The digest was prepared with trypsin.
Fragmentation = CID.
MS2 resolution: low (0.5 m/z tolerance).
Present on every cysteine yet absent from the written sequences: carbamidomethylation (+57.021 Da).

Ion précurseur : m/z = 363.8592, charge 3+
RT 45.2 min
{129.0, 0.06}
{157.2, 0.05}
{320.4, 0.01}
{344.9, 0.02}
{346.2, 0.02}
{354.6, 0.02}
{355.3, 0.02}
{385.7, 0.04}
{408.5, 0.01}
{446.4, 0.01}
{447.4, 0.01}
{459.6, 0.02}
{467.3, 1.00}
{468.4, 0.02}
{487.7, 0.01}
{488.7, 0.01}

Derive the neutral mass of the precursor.
The m/z less the proton mass (1.00728), all multiplied by 3, is 1088.556 Da.

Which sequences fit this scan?
GVYAHYMLK(+8) - 98%

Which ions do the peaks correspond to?
- y7^2+, 467.3
- a2, 129.0
- b2, 157.2
- y6^2+, 385.7

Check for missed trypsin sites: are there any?
No site was missed.